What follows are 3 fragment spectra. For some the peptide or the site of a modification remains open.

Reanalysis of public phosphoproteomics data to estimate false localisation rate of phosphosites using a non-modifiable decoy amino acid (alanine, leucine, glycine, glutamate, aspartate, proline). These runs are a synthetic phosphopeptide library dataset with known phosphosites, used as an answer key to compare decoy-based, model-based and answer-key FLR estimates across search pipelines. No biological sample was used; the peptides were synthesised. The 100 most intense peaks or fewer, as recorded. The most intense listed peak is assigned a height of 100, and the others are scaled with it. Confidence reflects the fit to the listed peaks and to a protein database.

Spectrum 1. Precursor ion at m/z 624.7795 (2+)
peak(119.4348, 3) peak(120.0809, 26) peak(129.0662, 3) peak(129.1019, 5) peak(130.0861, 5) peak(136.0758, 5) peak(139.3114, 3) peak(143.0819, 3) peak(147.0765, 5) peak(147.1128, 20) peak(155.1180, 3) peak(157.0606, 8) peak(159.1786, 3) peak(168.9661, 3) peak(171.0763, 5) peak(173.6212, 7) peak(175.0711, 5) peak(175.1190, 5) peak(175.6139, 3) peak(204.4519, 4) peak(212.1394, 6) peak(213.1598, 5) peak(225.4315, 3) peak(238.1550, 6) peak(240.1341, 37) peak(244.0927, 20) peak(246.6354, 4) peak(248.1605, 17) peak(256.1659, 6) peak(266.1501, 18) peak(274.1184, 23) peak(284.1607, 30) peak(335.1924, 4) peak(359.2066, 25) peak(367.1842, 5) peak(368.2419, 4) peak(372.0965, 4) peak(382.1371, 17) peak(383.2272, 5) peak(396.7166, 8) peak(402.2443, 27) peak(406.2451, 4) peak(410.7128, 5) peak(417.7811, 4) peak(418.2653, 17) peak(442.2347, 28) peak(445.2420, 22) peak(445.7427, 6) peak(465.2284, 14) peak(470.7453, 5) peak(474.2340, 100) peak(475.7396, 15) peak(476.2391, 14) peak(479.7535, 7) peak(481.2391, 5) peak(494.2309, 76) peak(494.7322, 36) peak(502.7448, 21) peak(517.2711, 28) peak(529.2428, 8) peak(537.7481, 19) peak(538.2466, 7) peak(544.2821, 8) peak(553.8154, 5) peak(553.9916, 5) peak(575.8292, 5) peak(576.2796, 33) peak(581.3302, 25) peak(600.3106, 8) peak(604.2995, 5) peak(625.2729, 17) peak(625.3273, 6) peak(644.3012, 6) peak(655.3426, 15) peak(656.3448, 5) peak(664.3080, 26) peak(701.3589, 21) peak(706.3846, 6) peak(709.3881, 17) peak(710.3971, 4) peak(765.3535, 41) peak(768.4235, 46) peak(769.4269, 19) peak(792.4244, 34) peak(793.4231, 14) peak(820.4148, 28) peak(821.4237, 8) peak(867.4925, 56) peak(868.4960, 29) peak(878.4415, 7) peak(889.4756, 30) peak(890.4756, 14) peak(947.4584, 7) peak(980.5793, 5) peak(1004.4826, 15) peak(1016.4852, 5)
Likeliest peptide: SSSPT(+79.97)QYGLTK (high)
Calculated monoisotopic mass: 1247.5435 Da
Residues whose order the peaks leave open: P4-T5, G8-L9
Assigned peaks:
129.1019: y1-H2O
130.0861: y1-NH3
136.0758: imm Y
147.0765: a2
147.1128: y1
157.0606: b2-H2O
175.0711: b2
244.0927: b3-H2O
248.1605: y2
396.7166: y7-H3PO4++
418.2653: y4
445.2420: y8-H3PO4++
445.7427: y8-H3PO4++ isotope
494.2309: y8++
494.7322: y8++ isotope
537.7481: y9++
538.2466: y9++ isotope
581.3302: y5
709.3881: y6
710.3971: y6 isotope
792.4244: y7-H3PO4
793.4231: y7-H3PO4 isotope
889.4756: y8-H3PO4
890.4756: y8-H3PO4 isotope

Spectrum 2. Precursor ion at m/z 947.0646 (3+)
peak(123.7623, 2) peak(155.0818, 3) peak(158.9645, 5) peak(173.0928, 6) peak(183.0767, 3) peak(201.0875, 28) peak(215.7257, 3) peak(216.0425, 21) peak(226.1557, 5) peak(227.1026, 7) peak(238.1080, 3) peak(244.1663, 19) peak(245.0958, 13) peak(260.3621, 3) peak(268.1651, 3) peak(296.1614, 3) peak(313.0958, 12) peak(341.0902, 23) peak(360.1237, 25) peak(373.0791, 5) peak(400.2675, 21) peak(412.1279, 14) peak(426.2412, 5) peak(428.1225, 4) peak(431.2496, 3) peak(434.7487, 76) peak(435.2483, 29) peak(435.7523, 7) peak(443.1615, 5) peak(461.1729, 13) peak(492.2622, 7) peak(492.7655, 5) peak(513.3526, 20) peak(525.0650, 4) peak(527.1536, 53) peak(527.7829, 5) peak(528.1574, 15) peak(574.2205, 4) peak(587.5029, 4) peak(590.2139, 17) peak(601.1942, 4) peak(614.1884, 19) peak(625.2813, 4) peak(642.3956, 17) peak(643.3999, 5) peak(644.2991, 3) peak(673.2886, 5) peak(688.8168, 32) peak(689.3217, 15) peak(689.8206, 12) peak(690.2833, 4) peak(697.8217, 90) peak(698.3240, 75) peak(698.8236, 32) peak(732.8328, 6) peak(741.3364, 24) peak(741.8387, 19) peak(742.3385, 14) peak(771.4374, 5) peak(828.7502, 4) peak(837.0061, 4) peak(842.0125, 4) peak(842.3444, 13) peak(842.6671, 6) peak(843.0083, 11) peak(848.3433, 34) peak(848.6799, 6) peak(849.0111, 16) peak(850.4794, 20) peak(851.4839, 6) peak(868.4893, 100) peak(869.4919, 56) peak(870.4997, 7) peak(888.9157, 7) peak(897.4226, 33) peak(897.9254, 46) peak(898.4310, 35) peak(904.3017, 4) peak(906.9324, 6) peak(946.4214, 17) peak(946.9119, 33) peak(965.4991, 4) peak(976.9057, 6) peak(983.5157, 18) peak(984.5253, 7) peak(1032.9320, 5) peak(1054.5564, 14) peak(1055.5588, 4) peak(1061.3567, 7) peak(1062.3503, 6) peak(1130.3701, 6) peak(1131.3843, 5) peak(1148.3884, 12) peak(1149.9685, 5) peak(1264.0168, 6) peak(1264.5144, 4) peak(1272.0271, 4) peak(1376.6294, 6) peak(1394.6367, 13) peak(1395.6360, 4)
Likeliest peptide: EALPMDTEVY(+79.97)ESPY(+79.97)ADPEEIRPK (medium); alternatively EALPMDTEVYES(+79.97)PY(+79.97)ADPEEIRPK (very low); alternatively EALPMDT(+79.97)EVYESPY(+79.97)ADPEEIRPK (very low)
The doubt is over which residue is modified.
Assigned peaks under the best match:
173.0928: a2
183.0767: b2-H2O
201.0875: b2
216.0425: imm Y(ph)
226.1557: y2-H2O
227.1026: int PE
244.1663: y2
296.1614: b3-H2O
313.0958: int PY(+79.97)-CO
341.0902: int PY(+79.97)
373.0791: int Y(+79.97)E
400.2675: y3
412.1279: int PY(+79.97)A
428.1225: int SPY(+79.97)
434.7487: y7++
435.2483: y7++ isotope
435.7523: y7++ 2nd isotope
492.2622: y8++
492.7655: y8++ isotope
513.3526: y4
527.1536: int PY(+79.97)AD
527.7829: y9++
528.1574: int PY(+79.97)AD isotope
574.2205: int PMDTE
601.1942: int EVY(+79.97)E
642.3956: y5
643.3999: y5 isotope
673.2886: int PMDTEV
688.8168: y11-H2O++
689.3217: y11-H2O++ isotope
689.8206: y11-H2O++ 2nd isotope
697.8217: y11++
698.3240: y11++ isotope
698.8236: y11++ 2nd isotope
741.3364: y12++
741.8387: y12++ isotope
742.3385: y12++ 2nd isotope
771.4374: y6
842.6671: y20+++
843.0083: y20+++ isotope
850.4794: y7-H2O
851.4839: y7-H2O isotope
868.4893: y7
869.4919: y7 isotope
870.4997: y7 2nd isotope
965.4991: y8-H2O
976.9057: y15++
983.5157: y8
984.5253: y8 isotope
1054.5564: y9
1055.5588: y9 isotope
1376.6294: y11-H2O
1394.6367: y11
1395.6360: y11 isotope

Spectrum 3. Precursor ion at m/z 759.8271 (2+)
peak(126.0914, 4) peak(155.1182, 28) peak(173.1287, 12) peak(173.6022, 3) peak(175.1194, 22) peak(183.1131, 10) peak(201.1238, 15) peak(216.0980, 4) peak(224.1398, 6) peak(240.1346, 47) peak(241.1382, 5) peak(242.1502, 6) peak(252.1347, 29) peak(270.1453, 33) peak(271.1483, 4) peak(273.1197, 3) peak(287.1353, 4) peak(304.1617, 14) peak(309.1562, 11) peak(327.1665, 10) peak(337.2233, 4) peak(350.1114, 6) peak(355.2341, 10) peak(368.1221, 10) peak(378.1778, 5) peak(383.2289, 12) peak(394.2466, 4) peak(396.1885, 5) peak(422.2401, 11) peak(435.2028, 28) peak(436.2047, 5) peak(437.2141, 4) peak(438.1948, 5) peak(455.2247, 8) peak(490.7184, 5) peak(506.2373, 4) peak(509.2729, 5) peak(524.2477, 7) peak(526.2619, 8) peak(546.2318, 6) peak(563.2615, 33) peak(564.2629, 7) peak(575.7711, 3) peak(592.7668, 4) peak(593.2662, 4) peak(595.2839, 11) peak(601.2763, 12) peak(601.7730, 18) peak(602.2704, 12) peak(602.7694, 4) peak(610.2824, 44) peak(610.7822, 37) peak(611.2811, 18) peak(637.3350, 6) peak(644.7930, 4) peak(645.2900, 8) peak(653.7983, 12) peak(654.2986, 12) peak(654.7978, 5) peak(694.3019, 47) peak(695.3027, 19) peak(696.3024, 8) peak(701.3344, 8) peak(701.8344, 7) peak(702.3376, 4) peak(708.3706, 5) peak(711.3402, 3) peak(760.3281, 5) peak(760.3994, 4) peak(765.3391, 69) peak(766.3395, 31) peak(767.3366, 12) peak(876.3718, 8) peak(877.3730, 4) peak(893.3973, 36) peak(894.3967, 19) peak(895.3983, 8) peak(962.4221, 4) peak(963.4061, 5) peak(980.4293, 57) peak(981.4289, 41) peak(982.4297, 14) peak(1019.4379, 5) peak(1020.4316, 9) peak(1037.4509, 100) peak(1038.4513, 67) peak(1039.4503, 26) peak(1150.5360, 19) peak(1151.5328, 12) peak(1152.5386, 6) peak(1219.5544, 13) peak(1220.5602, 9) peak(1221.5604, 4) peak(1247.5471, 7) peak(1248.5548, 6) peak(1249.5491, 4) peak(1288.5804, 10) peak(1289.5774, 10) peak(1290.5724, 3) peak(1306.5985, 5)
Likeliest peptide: ISS(+79.97)LGSQAMQMER as its M+1 isotope (fairly high)
Calculated monoisotopic mass: 1516.6415 Da
Residues whose order the peaks leave open: I1-S2
Assigned peaks:
173.1287: a2
175.1194: y1
183.1131: b2-H2O
201.1238: b2
216.0980: int SQ
270.1453: b3-H3PO4
271.1483: b3-H3PO4 isotope
273.1197: int GSQ
287.1353: y2-NH3
304.1617: y2
350.1114: b3-H2O
368.1221: b3
383.2289: b4-H3PO4
435.2028: y3
436.2047: y3 isotope
438.1948: y7-H2O++
490.7184: y8++
546.2318: y4-NH3
563.2615: y4
564.2629: y4 isotope
575.7711: y10++
610.2824: y11-H3PO4++
610.7822: y11-H3PO4++ isotope
611.2811: y11-H3PO4++ 2nd isotope
653.7983: y12-H3PO4++
654.2986: y12-H3PO4++ isotope
654.7978: y12-H3PO4++ 2nd isotope
694.3019: y5
695.3027: y5 isotope
696.3024: y5 2nd isotope
765.3391: y6
766.3395: y6 isotope
767.3366: y6 2nd isotope
876.3718: y7-NH3
877.3730: y7-NH3 isotope
893.3973: y7
894.3967: y7 isotope
895.3983: y7 2nd isotope
962.4221: y8-H2O
963.4061: y8-NH3
980.4293: y8
981.4289: y8 isotope
982.4297: y8 2nd isotope
1019.4379: y9-H2O
1020.4316: y9-NH3
1037.4509: y9
1038.4513: y9 isotope
1039.4503: y9 2nd isotope
1150.5360: y10
1151.5328: y10 isotope
1152.5386: y10 2nd isotope
1219.5544: y11-H3PO4
1220.5602: y11-H3PO4 isotope
1221.5604: y11-H3PO4 2nd isotope
1306.5985: y12-H3PO4